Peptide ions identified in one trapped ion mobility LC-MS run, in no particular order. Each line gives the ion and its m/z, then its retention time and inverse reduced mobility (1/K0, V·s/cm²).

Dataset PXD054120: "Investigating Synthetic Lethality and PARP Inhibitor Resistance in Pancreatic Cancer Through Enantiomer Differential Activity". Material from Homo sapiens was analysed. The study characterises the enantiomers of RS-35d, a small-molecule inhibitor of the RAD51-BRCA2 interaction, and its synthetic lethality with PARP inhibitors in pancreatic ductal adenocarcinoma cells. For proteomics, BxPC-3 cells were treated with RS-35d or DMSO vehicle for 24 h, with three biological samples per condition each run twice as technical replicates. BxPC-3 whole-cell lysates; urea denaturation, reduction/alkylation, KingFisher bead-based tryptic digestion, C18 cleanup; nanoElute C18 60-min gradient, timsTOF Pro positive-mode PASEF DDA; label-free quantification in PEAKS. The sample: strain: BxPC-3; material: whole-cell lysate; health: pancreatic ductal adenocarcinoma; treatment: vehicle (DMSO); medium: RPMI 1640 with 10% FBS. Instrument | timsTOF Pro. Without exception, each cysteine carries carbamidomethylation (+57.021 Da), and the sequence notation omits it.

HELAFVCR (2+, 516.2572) RT 22.4 min; 1/K0 = 0.871
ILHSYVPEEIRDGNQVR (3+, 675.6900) RT 25.8 min; 1/K0 = 1.005
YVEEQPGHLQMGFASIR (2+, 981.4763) RT 34.3 min; 1/K0 = 1.163
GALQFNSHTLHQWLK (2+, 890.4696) RT 34.5 min; 1/K0 = 1.154
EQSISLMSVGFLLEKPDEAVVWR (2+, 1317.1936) RT 56.5 min; 1/K0 = 1.391
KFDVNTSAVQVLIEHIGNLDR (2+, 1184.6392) RT 51.7 min; 1/K0 = 1.288
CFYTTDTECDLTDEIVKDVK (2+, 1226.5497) RT 42.8 min; 1/K0 = 1.296
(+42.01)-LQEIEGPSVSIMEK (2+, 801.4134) RT 50.2 min; 1/K0 = 1.075
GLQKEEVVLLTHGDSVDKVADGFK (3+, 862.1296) RT 35.4 min; 1/K0 = 1.065
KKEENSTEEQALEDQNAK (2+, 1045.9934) RT 14.2 min; 1/K0 = 1.123
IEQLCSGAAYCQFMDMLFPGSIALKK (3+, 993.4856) RT 57.7 min; 1/K0 = 1.059
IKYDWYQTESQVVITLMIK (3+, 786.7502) RT 58.8 min; 1/K0 = 0.937
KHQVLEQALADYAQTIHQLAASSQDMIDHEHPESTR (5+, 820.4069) RT 49.3 min; 1/K0 = 1.049
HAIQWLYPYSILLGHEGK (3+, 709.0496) RT 46.7 min; 1/K0 = 0.980
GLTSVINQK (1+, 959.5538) RT 23.6 min; 1/K0 = 1.277
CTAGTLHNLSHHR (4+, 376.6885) RT 7.7 min; 1/K0 = 0.729
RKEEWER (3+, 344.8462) RT 10.4 min; 1/K0 = 0.696
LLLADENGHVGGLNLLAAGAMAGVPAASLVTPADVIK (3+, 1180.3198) RT 58.5 min; 1/K0 = 1.187
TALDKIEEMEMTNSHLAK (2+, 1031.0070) RT 34.2 min; 1/K0 = 1.234
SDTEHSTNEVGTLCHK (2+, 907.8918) RT 14.7 min; 1/K0 = 1.074
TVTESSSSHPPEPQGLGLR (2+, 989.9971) RT 24.9 min; 1/K0 = 1.152
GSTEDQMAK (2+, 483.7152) RT 7.9 min; 1/K0 = 0.794
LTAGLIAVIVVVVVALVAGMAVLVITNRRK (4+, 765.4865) RT 58.9 min; 1/K0 = 1.026
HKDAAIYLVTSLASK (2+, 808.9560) RT 34.3 min; 1/K0 = 1.080
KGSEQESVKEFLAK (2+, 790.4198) RT 22.2 min; 1/K0 = 1.032
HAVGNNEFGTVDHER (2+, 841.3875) RT 16.1 min; 1/K0 = 1.082
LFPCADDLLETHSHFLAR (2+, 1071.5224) RT 41.0 min; 1/K0 = 1.266
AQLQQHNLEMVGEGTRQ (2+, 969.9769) RT 23.4 min; 1/K0 = 1.147
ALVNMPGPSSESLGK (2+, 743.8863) RT 34.0 min; 1/K0 = 1.059
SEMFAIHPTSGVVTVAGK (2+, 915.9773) RT 34.4 min; 1/K0 = 1.154